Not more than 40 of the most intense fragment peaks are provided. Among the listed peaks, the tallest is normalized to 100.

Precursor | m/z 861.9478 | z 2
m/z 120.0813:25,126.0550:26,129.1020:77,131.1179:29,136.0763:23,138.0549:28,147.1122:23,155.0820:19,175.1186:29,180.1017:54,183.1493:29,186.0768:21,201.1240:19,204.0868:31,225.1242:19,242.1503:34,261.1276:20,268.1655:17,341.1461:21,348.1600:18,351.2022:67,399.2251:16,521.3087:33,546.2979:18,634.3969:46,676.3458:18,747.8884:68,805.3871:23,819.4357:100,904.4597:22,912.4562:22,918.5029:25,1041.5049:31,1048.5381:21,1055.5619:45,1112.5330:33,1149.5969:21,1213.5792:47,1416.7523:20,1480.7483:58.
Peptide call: IDPDQVHVPGIYVDR
Confidence in the match: 90%
Mods: none
Calculated mass: 1721.8737 Da
Bonds covered: 5 of 14
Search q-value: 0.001
From protein: Succinyl-CoA:3-ketoacid-coenzyme A transferase (A0A7M7LMG6)
Position in protein: 272-286
Organism: Nasonia vitripennis
Neutral mass: 1721.881 Da
Residues whose order the peaks leave open: I1-D2, P3-V6, P9-D14
Peak assignments: 175.1186 = y1+, 819.4357 = y7+, 918.5029 = y8+, 1055.5619 = y9+, 747.8884 = y13++, 805.3871 = b7+, 904.4597 = b8+, 1041.5049 = b10-NH3+, 201.1240 = a2+, 268.1655 = internal-PGI, 341.1461 = internal-PDQ, 676.3458 = internal-PDQVHV, 136.0763 = immonium Y

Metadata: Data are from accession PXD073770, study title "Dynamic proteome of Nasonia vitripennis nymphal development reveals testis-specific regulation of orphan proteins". The sample derives from Nasonia vitripennis. For digestion, trypsin was used. Acquired on Q Exactive HF.